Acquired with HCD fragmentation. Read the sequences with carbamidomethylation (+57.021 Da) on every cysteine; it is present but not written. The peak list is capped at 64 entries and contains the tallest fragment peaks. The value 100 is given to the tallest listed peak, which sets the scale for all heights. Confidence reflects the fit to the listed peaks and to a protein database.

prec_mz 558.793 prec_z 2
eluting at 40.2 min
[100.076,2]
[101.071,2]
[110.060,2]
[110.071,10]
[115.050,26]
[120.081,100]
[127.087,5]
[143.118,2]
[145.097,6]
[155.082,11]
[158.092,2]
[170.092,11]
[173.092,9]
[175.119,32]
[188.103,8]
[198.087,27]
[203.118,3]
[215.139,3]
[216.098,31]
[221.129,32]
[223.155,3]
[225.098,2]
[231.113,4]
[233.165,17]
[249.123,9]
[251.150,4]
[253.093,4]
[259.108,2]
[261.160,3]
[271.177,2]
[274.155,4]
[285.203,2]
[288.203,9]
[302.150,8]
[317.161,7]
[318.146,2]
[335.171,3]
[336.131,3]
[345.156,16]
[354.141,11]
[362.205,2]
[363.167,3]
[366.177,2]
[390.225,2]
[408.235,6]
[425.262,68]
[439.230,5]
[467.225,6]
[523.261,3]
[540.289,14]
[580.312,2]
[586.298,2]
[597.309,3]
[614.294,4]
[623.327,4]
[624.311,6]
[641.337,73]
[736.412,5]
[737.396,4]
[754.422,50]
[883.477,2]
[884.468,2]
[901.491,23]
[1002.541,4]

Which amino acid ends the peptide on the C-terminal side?
That is arginine (R).

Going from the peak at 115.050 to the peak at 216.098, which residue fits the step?
The gap is 101.048, which matches threonine (T), residue mass 101.048.

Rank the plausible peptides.
(carb)-ATFITDHIR (prob. 99%)

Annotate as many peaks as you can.
175.119 y1, 288.203 y2, 425.262 y3, 540.289 y4, 641.337 y5, 754.422 y6, 901.491 y7, 1002.541 y8, 115.050 b1, 216.098 b2, 363.167 b3, 158.092 y1-NH3, 271.177 y2-NH3, 408.235 y3-NH3, 523.261 y4-NH3, 623.327 y5-H2O, 624.311 y5-NH3, 736.412 y6-H2O, 737.396 y6-NH3, 883.477 y7-H2O, 884.468 y7-NH3, 198.087 b2-H2O, 345.156 b3-H2O, 188.103 a2, 335.171 a3, 215.139 internal IT, 221.129 internal TF-CO, 223.155 internal HI-CO, 225.098 internal DH-CO, 231.113 internal TF-H2O, 233.165 internal FI-CO, 249.123 internal TF, 251.150 internal HI, 253.093 internal DH, 261.160 internal FI, 336.131 internal TDH-H2O, 354.141 internal TDH, 362.205 internal TFI, 366.177 internal DHI, 467.225 internal ITDH, 110.071 imm H, 120.081 imm F

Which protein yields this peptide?
S-formylglutathione hydrolase (ESD, P10768), residues 266 to 274.

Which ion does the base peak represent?
The annotation at m/z 120.081 is imm F, which stands for the immonium ion of phenylalanine.

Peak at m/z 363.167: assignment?
Ion b3 is the peak at m/z 363.167: the first 3 residues (ATF), charge 1+.